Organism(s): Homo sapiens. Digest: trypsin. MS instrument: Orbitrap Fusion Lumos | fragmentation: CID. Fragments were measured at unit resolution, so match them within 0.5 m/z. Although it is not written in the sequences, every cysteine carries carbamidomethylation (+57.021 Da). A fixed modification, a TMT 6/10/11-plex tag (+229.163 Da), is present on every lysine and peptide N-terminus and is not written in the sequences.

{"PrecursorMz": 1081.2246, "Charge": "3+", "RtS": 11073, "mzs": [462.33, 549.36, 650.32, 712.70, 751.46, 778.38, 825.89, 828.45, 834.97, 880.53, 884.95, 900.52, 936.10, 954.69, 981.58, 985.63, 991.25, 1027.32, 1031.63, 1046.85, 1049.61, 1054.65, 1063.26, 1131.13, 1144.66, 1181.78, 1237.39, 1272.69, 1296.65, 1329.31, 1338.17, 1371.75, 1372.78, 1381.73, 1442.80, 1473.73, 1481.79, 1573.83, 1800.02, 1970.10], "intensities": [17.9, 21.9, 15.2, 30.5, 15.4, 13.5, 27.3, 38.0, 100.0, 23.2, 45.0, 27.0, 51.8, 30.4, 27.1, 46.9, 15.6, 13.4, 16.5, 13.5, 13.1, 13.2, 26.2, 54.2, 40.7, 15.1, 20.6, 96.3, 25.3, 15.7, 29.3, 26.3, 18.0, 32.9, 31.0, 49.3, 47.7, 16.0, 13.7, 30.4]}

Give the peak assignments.
462.33 -> y4, 549.36 -> y5 +S, 650.32 -> y6 +T, 751.46 -> y7 +T, 880.53 -> y8 +E, 981.58 -> y9 +T, 1144.66 -> y10 +Y, 1272.69 -> y11 +Q, 1371.75 -> y12 +V, 1442.80 -> y13 +A, 1573.83 -> y14 +M, 712.70 -> b5, 954.69 -> b7 +LE, 834.97 -> b14(2+), 1800.02 -> b15 +M, 900.52 -> b15(2+), 936.10 -> b16(2+) +A, 1970.10 -> b17 +V, 985.63 -> b17(2+), 1049.61 -> b18(2+) +Q, 1131.13 -> b19(2+) +Y, 1181.78 -> b20(2+) +T, 1296.65 -> b22(2+) +ET, 1237.39 -> b21-H2O(2+), 1338.17 -> b23-H2O(2+), 1381.73 -> b24-H2O(2+), 1481.79 -> b26-H2O(2+), 1054.65 -> a8, 778.38 -> y14-H2O(2+) or b13(2+), 1372.78 -> y12 M+1

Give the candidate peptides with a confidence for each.
ILQGALEQGSNSQLMAVQYTETTSSISR - high, 99%

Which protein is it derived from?
Cyclic AMP-dependent transcription factor ATF-6 alpha (ATF6, P18850), residues 509 to 536.

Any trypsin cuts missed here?
Missed sites: 0.

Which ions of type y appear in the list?
y4, y5, y6, y7, y8, y9, y10, y11, y12, y13 and y14.